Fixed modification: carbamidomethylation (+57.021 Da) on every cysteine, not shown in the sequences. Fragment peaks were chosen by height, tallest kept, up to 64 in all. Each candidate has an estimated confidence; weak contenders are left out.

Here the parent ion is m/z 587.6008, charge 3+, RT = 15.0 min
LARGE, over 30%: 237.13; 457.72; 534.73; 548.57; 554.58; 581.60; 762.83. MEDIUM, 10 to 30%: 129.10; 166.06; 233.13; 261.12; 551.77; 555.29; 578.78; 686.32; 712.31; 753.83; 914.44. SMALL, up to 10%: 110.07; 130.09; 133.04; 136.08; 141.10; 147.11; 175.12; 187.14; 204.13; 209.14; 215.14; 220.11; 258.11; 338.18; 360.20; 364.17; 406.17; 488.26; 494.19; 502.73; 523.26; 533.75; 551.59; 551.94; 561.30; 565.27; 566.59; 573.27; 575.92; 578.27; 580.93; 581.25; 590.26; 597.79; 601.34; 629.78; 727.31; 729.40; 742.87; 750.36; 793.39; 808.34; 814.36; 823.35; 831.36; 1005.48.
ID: VHTGERPYACPECGK
Est. probability: 0.99
Molecular formula: C73H113N23O24S2
Mass error: +2.0 ppm
Explained intensity: 49%
Bonds covered: 7 of 14
Observed mass: 1759.781 Da
Fragment annotation:
- 110.07: immonium H
- 129.10: y1-H2O
- 130.09: y1-NH3
- 133.04: immonium C(cam)
- 136.08: immonium Y
- 147.11: y1
- 204.13: y2
- 209.14: a2
- 237.13: b2
- 338.18: b3
- 364.17: y3
- 488.26: internal RPYA
- 554.58: y14+++
- 581.60: precursor-H2O+++
- 590.26: y5
- 712.31: y12++
- 753.83: y13-H2O++
- 762.83: y13++
- 831.36: y14++

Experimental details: Sample details: run type: standard. Which fragmentation method? HCD. Material: synthetic peptides.